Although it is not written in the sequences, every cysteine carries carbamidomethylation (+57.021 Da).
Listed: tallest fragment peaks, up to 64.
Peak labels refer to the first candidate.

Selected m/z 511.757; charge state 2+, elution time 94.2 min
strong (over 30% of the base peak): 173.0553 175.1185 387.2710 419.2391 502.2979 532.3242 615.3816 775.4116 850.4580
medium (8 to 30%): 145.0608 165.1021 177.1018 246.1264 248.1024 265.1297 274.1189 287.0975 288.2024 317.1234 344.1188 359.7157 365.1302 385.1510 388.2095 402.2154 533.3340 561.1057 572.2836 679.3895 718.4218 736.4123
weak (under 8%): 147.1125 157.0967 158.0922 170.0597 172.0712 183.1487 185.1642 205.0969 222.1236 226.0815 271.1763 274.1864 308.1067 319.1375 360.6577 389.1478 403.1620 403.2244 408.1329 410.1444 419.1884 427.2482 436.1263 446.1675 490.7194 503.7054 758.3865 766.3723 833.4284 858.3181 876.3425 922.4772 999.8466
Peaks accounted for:
a_1: 145.0608
y_1-NH3: 158.0922
b_1: 173.0553
y_1: 175.1185
b_2: 287.0975
int NGF: 319.1375
b_3: 344.1188
y_3-NH3: 402.2154
y_3: 419.2391
y_4: 532.3242
y_5: 679.3895
y_6: 736.4123
y_7-NH3: 833.4284
y_7: 850.4580
What it could be: {"(carb)-ENGFLPFR": "secure, 99%"}
Mods: carbamylation on the N-terminus | Molecular formula: C47H67N13O13 | Calculated monoisotopic mass: 1021.4981 Da | Share of listed intensity explained: 32% | Organism: Homo sapiens

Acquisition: Sampled organism(s): Homo sapiens. Conditions of this sample: strain: NB4; material: cells; medium: RPMI-1640; method: label-free nanoLC-MS/MS, Q Exactive, Top10 HCD. Digest: trypsin. Acquired with HCD fragmentation.